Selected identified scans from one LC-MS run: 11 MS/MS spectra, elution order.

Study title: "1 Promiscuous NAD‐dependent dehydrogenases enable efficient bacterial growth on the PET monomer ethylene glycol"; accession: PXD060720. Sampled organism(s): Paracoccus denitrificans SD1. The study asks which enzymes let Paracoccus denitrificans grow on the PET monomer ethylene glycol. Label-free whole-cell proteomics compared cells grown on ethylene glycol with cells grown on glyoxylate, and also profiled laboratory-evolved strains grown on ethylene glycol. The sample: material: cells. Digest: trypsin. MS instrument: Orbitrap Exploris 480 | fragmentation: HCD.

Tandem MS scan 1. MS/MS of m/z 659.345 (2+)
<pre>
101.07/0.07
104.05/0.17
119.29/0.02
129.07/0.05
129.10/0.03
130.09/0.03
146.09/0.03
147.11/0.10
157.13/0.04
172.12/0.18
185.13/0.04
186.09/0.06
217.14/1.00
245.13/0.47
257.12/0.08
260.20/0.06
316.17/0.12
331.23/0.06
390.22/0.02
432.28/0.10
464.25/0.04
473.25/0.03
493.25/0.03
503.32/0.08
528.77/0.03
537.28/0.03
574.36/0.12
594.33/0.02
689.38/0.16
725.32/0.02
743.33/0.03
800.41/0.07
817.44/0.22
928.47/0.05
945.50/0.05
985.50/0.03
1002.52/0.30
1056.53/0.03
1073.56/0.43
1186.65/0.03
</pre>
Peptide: MLAGQQDAATALK
Confidence in the match: 0.99
PTMs: none
Chemical formula: C55H96N16O19S
Backbone bonds with an ion: 12 of 12
From protein: sn-glycerol-3-phosphate-binding periplasmic protein UgpB (Pden_4190, A1B9R0)
Neutral mass: 1316.675 Da
Ion assignments: 101.07 is imm(Q), 104.05 is imm(M), 129.07 is internal AG, 129.10 is y1-H2O, 130.09 is y1-NH3, 147.11 is y1, 157.13 is internal LA-CO, 185.13 is internal LA, 186.09 is internal GQ, 217.14 is a2, 245.13 is b2, 257.12 is internal QQ, 260.20 is y2, 316.17 is b3, 331.23 is y3, 432.28 is y4, 464.25 is y9-H2O 2+, 473.25 is y9 2+, 493.25 is y10-NH3 2+, 503.32 is y5, 528.77 is y11-NH3 2+, 537.28 is y11 2+, 574.36 is y6, 689.38 is y7, 800.41 is y8-NH3, 817.44 is y8, 928.47 is y9-NH3, 945.50 is y9, 985.50 is y10-NH3, 1002.52 is y10, 1056.53 is y11-NH3, 1073.56 is y11, 1186.65 is y12

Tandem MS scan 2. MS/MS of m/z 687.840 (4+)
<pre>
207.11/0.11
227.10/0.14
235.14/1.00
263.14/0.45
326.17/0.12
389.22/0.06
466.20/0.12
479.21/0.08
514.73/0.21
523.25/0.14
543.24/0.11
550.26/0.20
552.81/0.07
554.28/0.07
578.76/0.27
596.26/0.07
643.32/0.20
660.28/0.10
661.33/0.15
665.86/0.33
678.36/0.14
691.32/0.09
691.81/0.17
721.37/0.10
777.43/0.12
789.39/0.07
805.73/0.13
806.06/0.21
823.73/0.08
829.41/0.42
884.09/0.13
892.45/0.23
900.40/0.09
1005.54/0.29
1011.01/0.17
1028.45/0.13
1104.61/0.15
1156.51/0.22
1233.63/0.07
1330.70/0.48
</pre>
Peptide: VYAGAEHPHEAQQPEVLDVKSMNAK
Confidence in the match: 0.90
PTMs: none
Chemical formula: C119H186N34O39S
Backbone bonds with an ion: 10 of 24
From protein: Large ribosomal subunit protein uL13 (rplM, A1B6A9)
Neutral mass: 2747.331 Da
Ion assignments: 227.10 is internal PE, 235.14 is a2, 263.14 is b2, 326.17 is internal PEV, 389.22 is y7 2+, 466.20 is internal HEAQ, 550.26 is y5, 552.81 is y10 2+, 554.28 is internal PEVLD, 661.33 is y6-NH3, 665.86 is y12 2+, 678.36 is y6, 691.32 is internal PHEAQQ, 721.37 is y13-NH3 2+, 777.43 is y7, 805.73 is y22 3+, 806.06 is y22 3+ isotope, 829.41 is y23 3+, 892.45 is y8, 1005.54 is y9, 1011.01 is y18 2+, 1104.61 is y10, 1330.70 is y12

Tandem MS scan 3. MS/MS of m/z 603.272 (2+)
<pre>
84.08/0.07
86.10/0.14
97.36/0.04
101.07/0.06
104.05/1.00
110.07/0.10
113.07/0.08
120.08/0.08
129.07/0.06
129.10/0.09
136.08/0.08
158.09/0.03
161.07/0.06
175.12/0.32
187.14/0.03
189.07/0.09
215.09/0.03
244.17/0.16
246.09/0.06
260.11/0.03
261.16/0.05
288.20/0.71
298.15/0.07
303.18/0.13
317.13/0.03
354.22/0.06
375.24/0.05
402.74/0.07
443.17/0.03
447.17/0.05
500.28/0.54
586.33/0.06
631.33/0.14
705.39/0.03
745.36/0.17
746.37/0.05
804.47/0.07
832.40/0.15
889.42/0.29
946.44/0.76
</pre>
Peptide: AGMGGSNMPDLR
Confidence in the match: 0.99
PTMs: none
Chemical formula: C47H80N16O17S2
Backbone bonds with an ion: 9 of 11
From protein: Peptidyl-prolyl cis-trans isomerase (Pden_1916, A1B3B6)
Neutral mass: 1204.529 Da
Ion assignments: 86.10 is imm(L/I), 101.07 is a2, 104.05 is imm(M), 129.07 is b2, 158.09 is y1-NH3, 161.07 is internal GM-CO, 175.12 is y1, 189.07 is internal GM, 246.09 is internal NM, 260.11 is b3, 288.20 is y2, 317.13 is b4, 443.17 is b6-H2O, 500.28 is y4, 631.33 is y5, 745.36 is y6, 832.40 is y7, 889.42 is y8, 946.44 is y9

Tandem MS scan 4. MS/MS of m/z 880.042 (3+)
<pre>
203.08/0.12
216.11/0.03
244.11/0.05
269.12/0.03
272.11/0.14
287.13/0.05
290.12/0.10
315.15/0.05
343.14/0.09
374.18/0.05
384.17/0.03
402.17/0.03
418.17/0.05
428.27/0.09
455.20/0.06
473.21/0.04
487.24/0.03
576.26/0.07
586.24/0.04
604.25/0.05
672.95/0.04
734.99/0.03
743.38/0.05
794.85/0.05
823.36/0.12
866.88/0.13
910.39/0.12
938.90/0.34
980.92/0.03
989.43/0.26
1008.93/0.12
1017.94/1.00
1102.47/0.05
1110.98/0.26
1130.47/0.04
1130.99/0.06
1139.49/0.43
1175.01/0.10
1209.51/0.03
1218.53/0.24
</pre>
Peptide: AMSAGWGTGSSGPEMEETEGEEPRR
Confidence in the match: 0.99
PTMs: none
Chemical formula: C106H164N32O43S2
Backbone bonds with an ion: 14 of 24
From protein: Polyhydroxyalkonate synthesis repressor, PhaR (Pden_0960, A1B0M7)
Neutral mass: 2637.104 Da
Ion assignments: 203.08 is b2, 216.11 is internal GW-CO, 244.11 is internal GW, 272.11 is b3-H2O, 290.12 is b3, 315.15 is internal AGW, 343.14 is b4-H2O, 418.17 is b5, 428.27 is y3, 487.24 is y8 2+, 576.26 is a6, 586.24 is b6-H2O, 604.25 is b6, 743.38 is y6, 794.85 is y13 2+, 823.36 is y14 2+, 866.88 is y15 2+, 910.39 is y16 2+, 938.90 is y17 2+, 980.92 is y18-NH3 2+, 989.43 is y18 2+, 1008.93 is y19-H2O 2+, 1017.94 is y19 2+, 1102.47 is y20-NH3 2+, 1110.98 is y20 2+, 1139.49 is y21 2+, 1175.01 is y22 2+, 1209.51 is y23-H2O 2+, 1218.53 is y23 2+

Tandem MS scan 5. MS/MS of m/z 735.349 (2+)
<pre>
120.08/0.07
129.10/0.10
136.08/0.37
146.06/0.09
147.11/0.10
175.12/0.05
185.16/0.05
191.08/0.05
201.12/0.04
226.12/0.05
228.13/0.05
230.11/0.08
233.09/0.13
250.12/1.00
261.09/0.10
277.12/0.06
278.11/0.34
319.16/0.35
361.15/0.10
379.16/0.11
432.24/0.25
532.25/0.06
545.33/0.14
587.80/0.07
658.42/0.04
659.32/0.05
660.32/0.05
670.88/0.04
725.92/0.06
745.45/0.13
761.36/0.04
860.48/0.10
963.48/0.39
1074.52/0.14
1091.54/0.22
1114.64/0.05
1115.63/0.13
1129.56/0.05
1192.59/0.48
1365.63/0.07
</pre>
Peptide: NYTQCDSLLIGDK
Confidence in the match: 0.90
From protein: Iron-regulated ABC transporter membrane component SufB (Pden_3964, A1B936)
Neutral mass: 1468.683 Da
Ion assignments: 129.10 is y1-H2O, 136.08 is imm(Y), 147.11 is y1, 201.12 is internal SL, 230.11 is internal TQ, 250.12 is a2, 261.09 is b2-NH3, 278.11 is b2, 319.16 is y3, 361.15 is b3-H2O, 379.16 is b3, 432.24 is y4, 545.33 is y5, 587.80 is y11-H2O 2+, 658.42 is y6, 745.45 is y7, 860.48 is y8, 963.48 is y9, 1074.52 is y10-NH3, 1091.54 is y10, 1192.59 is y11

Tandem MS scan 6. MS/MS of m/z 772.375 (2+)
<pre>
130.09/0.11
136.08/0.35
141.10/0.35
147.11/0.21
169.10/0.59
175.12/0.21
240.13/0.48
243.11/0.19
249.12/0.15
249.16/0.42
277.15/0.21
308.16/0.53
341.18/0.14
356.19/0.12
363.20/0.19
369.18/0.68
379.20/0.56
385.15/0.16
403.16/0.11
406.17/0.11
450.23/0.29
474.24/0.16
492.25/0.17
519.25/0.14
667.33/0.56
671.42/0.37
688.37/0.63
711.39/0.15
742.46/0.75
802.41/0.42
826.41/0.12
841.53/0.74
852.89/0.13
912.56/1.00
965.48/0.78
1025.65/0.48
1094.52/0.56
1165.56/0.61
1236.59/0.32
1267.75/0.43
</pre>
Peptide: [-17.0265]-QVPAAEYNPVECIK
Confidence in the match: 0.90
From protein: Polysaccharide biosynthesis protein CapD (Pden_0093, A1AY66)
Neutral mass: 1542.735 Da
Ion assignments: 130.09 is y1-NH3, 136.08 is imm(Y), 141.10 is internal PA-CO, 147.11 is y1, 169.10 is internal PA, 240.13 is internal PAA, 308.16 is b3, 363.20 is y3, 369.18 is internal PAAE, 379.20 is b4, 450.23 is b5, 474.24 is y4-H2O, 492.25 is y4, 667.33 is y12 2+, 688.37 is y6, 802.41 is y7, 965.48 is y8, 1094.52 is y9, 1165.56 is y10, 1236.59 is y11
Probably co-isolated: LYGGQLAVAGNIIVR [z=2] - 175.12 is y1, 277.15 is b2, 519.25 is b5, 671.42 is y6, 742.46 is y7, 841.53 is y8, 912.56 is y9, 1025.65 is y10, 1267.75 is y13

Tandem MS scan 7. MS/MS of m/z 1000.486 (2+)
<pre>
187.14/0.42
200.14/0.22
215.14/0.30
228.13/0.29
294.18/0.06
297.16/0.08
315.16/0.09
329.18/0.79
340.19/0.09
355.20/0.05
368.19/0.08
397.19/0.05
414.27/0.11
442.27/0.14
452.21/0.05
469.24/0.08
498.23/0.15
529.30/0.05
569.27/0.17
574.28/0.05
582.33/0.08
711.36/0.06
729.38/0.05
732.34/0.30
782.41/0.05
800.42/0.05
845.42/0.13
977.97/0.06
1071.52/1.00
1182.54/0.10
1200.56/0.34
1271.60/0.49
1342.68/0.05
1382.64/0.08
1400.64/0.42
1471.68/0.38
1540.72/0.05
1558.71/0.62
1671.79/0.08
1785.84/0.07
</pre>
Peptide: TINLSAEAEPEIYATCFK
Confidence in the match: 0.90
From protein: Phosphoenolpyruvate carboxykinase (ATP) (pckA, A1B5Z2)
Neutral mass: 1998.957 Da
Ion assignments: 187.14 is a2, 200.14 is internal IN-CO, 215.14 is b2, 228.13 is internal IN, 294.18 is y2, 297.16 is internal NLS-H2O, 315.16 is internal NLS, 329.18 is b3, 340.19 is internal PEI, 397.19 is y3, 414.27 is a4, 442.27 is b4, 498.23 is y4, 529.30 is b5, 569.27 is y5, 574.28 is internal PEIYA, 582.33 is b6-H2O, 711.36 is b7-H2O, 729.38 is b7, 732.34 is y6, 782.41 is b8-H2O, 800.42 is b8, 845.42 is y7, 1071.52 is y9, 1182.54 is y10-H2O, 1200.56 is y10, 1271.60 is y11, 1382.64 is y12-H2O, 1400.64 is y12, 1471.68 is y13, 1558.71 is y14, 1671.79 is y15, 1785.84 is y16

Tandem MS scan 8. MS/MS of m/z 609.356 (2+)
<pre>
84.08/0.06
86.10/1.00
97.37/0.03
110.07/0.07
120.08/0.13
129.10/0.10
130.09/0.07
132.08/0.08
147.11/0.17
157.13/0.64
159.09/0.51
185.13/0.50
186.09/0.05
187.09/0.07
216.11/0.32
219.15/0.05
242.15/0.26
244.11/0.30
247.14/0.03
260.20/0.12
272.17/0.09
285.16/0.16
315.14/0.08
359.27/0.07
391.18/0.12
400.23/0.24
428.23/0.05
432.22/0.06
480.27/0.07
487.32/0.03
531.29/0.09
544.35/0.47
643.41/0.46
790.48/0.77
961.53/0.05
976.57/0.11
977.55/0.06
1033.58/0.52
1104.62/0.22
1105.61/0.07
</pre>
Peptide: LAGWFVGQVLK
Confidence in the match: 0.99
PTMs: none
Chemical formula: C60H92N14O13
Backbone bonds with an ion: 10 of 10
From protein: Aspartyl/glutamyl-tRNA(Asn/Gln) amidotransferase subunit B (gatB, A1B3C9)
Neutral mass: 1216.697 Da
Ion assignments: 84.08 is imm(K-NH3), 86.10 is imm(L/I), 120.08 is imm(F), 129.10 is y1-H2O, 130.09 is y1-NH3, 147.11 is y1, 157.13 is a2, 159.09 is imm(W), 185.13 is b2, 186.09 is internal GQ, 216.11 is internal GW-CO, 219.15 is internal FV-CO, 242.15 is b3, 244.11 is internal GW, 247.14 is internal FV, 260.20 is y2, 285.16 is internal VGQ, 315.14 is internal AGW, 359.27 is y3, 391.18 is internal GWF, 400.23 is a4, 428.23 is b4, 432.22 is internal FVGQ, 480.27 is y8-NH3 2+, 487.32 is y4, 544.35 is y5, 643.41 is y6, 790.48 is y7, 976.57 is y8, 1033.58 is y9, 1104.62 is y10

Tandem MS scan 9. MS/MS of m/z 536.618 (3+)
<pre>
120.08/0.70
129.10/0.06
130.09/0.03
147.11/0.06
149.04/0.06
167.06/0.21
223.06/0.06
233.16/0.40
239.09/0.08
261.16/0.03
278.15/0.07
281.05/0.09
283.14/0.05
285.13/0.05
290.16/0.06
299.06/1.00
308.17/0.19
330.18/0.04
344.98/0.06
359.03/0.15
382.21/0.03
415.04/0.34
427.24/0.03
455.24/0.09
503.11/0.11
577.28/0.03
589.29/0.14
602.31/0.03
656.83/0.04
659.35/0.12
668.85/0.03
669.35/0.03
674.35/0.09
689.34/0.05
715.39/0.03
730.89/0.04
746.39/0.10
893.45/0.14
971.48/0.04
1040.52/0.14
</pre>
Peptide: FIGLHFFSPANVMK
Confidence in the match: 0.99
PTMs: none
Chemical formula: C78H114N18O17S
Backbone bonds with an ion: 9 of 13
From protein: 3-hydroxyacyl-CoA dehydrogenase (Pden_4792, A1BBF9)
Neutral mass: 1606.832 Da
Ion assignments: 120.08 is imm(F), 129.10 is y1-H2O, 130.09 is y1-NH3, 147.11 is y1, 233.16 is a2, 261.16 is b2, 278.15 is y2, 283.14 is internal PAN, 285.13 is internal HF, 308.17 is internal GLH, 330.18 is y6 2+, 382.21 is internal PANV, 455.24 is internal GLHF, 589.29 is y10 2+, 659.35 is y6, 674.35 is y12 2+, 715.39 is b6, 730.89 is y13 2+, 746.39 is y7, 893.45 is y8, 1040.52 is y9

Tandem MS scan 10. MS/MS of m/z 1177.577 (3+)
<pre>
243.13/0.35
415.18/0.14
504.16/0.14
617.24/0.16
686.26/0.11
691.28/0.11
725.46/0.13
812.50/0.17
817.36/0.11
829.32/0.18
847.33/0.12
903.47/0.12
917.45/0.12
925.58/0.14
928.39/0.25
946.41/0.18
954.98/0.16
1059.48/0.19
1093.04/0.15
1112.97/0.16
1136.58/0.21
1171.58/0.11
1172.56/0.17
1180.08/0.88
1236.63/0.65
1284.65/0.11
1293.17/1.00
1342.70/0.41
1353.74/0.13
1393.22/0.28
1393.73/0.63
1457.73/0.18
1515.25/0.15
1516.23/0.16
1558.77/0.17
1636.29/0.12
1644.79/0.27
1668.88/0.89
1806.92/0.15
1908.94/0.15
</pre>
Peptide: LEGDSDETVLISSYLCHPSMANNELSGPLGLLR
Confidence in the match: 0.90
From protein: DUF4910 domain-containing protein (Pden_0089, A1AY62)
Neutral mass: 3529.709 Da
Ion assignments: 243.13 is b2, 415.18 is b4, 617.24 is b6, 725.46 is y7, 812.50 is y8, 829.32 is b8-H2O, 847.33 is b8, 903.47 is y17 2+, 925.58 is y9, 928.39 is b9-H2O, 946.41 is b9, 954.98 is y18 2+, 1059.48 is b10, 1093.04 is y20 2+, 1136.58 is y21 2+, 1171.58 is precursor-H2O 3+, 1172.56 is b11, 1180.08 is y22 2+, 1236.63 is y23 2+, 1284.65 is y24-NH3 2+, 1293.17 is y24 2+, 1342.70 is y25 2+, 1353.74 is y13, 1393.22 is y26 2+, 1393.73 is y26 2+ isotope, 1457.73 is y27 2+, 1515.25 is y28 2+, 1558.77 is y29 2+, 1636.29 is y31-NH3 2+, 1644.79 is y31 2+, 1668.88 is y16, 1908.94 is y18

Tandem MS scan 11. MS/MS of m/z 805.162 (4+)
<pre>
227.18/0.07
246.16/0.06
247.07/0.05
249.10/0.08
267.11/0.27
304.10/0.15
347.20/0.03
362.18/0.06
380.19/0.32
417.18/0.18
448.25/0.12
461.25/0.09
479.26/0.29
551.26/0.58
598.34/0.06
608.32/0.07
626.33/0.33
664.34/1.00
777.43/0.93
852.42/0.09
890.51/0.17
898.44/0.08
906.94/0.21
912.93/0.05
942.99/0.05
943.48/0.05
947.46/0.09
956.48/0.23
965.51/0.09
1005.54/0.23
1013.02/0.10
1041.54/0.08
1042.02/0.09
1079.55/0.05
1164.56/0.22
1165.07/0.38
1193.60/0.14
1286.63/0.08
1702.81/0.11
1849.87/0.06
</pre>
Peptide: EHIVFPEINFDKVDEVLGMDIIICTTAR
Confidence in the match: 0.90
From protein: Large ribosomal subunit protein uL5 (rplE, A1B039)
Neutral mass: 3216.619 Da
Ion assignments: 227.18 is internal II, 246.16 is y2, 247.07 is internal MD, 249.10 is b2-H2O, 267.11 is b2, 304.10 is internal GMD, 347.20 is y3, 362.18 is b3-H2O, 380.19 is b3, 417.18 is internal LGMD, 448.25 is y4, 461.25 is b4-H2O, 479.26 is b4, 551.26 is y5, 598.34 is a5, 608.32 is b5-H2O, 626.33 is b5, 664.34 is y6, 777.43 is y7, 852.42 is b7, 890.51 is y8, 906.94 is b15 2+, 947.46 is b16-H2O 2+, 956.48 is b16 2+, 965.51 is b8, 1005.54 is y9, 1013.02 is b17 2+, 1079.55 is b9, 1164.56 is b20 2+, 1165.07 is b20 2+ isotope, 1193.60 is y11